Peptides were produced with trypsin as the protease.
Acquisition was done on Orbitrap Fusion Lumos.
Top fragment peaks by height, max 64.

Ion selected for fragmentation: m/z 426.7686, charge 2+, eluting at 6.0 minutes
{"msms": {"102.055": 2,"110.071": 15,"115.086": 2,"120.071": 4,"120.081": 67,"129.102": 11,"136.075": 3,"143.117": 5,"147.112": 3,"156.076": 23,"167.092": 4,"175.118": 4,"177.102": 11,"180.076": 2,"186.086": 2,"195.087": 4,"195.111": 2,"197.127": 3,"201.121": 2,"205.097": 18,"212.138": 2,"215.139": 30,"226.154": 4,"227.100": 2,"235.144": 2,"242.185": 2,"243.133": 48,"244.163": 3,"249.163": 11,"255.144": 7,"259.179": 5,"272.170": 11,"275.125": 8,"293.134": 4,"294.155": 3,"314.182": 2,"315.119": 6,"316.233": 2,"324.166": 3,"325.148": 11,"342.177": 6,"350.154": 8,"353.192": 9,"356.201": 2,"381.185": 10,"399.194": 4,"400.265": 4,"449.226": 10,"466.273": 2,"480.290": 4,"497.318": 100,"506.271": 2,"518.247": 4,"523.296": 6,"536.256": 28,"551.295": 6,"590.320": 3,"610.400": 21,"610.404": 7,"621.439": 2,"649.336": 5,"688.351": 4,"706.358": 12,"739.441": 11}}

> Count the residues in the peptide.
Number of residues: 7.

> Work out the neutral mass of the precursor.
Evaluating 2 × (m/z − 1.00728) gives 851.523 Da.

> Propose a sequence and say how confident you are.
LEIPKPR
Match confidence: 99%
Other contenders: nothing close

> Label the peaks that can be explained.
{"175.118": "y1 +R", "272.170": "y2 +P", "400.265": "y3 +K", "497.318": "y4 +P", "249.163": "y4++", "610.404": "y5 +I", "739.441": "y6 +E", "243.133": "b2 +LE", "255.144": "y2-NH3", "480.290": "y4-NH3", "215.139": "a2", "102.055": "imm. E"}

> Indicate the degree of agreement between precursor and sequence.
The theoretical m/z is 426.7687, which gives an error of -0.3 ppm.

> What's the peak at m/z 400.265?
m/z 400.265 is due to y3, that is, the last 3 residues (KPR), charge 1+.